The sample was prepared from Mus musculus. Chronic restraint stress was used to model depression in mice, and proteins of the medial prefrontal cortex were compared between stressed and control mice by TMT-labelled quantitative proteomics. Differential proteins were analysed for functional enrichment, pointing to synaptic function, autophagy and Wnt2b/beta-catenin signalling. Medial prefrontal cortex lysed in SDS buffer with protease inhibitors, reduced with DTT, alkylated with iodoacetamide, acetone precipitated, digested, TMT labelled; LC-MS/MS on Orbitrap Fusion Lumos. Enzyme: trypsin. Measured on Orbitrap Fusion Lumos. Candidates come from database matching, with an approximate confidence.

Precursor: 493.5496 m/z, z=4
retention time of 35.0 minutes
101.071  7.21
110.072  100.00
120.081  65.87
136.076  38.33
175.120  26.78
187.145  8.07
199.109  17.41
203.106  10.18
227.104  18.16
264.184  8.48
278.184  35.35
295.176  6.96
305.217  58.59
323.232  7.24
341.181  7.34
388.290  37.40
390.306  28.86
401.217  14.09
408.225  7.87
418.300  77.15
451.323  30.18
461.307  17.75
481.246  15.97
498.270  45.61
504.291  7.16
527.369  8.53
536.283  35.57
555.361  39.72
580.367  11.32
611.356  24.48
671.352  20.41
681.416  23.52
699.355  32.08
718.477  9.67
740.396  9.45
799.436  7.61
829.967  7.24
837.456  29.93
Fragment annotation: 175.12 [y(1) +R], 401.22 [y(3) +PE], 498.27 [y(4) +P], 611.36 [y(5) +L], 740.40 [y(6) +E], 837.46 [y(7) +P], 418.30 [b(1) +[TMTpro]-I], 555.36 [b(2) +H], 278.18 [b(2)(2+)], 481.25 [y(4)-NH3], 390.31 [a(1)], 527.37 [a(2)], 199.11 [PE-CO internal], 227.10 [PE internal], 110.07 [imm(H)], 120.08 [imm(F)], 305.22 [whole tag]
Best match: [TMTpro]-IHFK[TMTpro]PELPPER
ID confidence: 0.99
Modifications: a TMTpro tag on the N-terminus and a TMTpro tag on K4 | Precursor error: +4.8 ppm | Explained intensity: 64% | Cleavages seen: 8 of 10 | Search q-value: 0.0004 | Source protein: Amine oxidase [flavin-containing] A (Maoa, Q64133) | Protein positions: 281-291 | Taxon: Mus musculus